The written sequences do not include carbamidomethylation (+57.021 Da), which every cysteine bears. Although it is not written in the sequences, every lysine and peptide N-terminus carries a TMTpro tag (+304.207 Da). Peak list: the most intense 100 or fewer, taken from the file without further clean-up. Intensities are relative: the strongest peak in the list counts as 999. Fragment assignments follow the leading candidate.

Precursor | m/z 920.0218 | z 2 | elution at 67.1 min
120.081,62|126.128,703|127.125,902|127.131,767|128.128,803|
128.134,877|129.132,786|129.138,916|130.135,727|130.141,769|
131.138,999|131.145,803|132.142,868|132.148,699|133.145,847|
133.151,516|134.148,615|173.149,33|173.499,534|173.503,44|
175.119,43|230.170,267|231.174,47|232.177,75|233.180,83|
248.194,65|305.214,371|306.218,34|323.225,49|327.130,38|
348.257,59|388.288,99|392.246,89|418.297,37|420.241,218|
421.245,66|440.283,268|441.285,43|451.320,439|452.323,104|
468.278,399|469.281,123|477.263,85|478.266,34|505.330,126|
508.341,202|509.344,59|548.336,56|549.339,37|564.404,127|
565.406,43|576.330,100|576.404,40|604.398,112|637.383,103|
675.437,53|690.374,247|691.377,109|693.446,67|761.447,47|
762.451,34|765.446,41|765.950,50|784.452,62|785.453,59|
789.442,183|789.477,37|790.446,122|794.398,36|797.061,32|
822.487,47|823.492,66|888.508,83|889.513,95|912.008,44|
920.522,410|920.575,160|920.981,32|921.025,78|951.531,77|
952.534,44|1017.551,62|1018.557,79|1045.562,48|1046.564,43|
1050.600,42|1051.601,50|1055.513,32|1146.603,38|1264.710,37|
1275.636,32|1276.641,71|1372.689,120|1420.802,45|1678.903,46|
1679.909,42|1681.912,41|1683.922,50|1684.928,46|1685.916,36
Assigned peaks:
126.128  reporter ion
127.125  reporter ion
127.131  reporter ion
128.128  reporter ion
128.134  reporter ion
129.132  reporter ion
129.138  reporter ion
130.135  reporter ion
130.141  reporter ion
131.138  reporter ion
131.145  reporter ion
132.142  reporter ion
132.148  reporter ion
133.145  reporter ion
133.151  reporter ion
134.148  reporter ion
305.214  whole tag
306.218  whole tag isotope
392.246  a1
420.241  b1
421.245  b1 isotope
451.320  y1
452.323  y1 isotope
477.263  b2
478.266  b2 isotope
548.336  a3
549.339  a3 isotope
564.404  y2
565.406  y2 isotope
576.330  b3
675.437  y3-H2O
690.374  b4
691.377  b4 isotope
693.446  y3
761.447  a5
762.451  a5 isotope
789.442  b5
790.446  b5 isotope
822.487  y4
888.508  b6
951.531  y5
952.534  y5 isotope
1017.551  b7
1018.557  b7 isotope
1050.600  y6
1051.601  y6 isotope
1146.603  b8
1275.636  b9
Plausible peptides:
  DGVNVVEEEIK (prob. 99%)
Modifications: only the fixed ones
Elemental formula: C68[13C]14H137N15[15N]4O27
Precursor mass error: +0.4 ppm
Organism: Rattus norvegicus
Order not shown by the fragments: none

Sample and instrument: The analysed material came from Rattus norvegicus. Sample details: material: whole brain. The enzyme used for digestion was trypsin. Tandem mass spectra were obtained on Orbitrap Fusion by means of HCD fragmentation.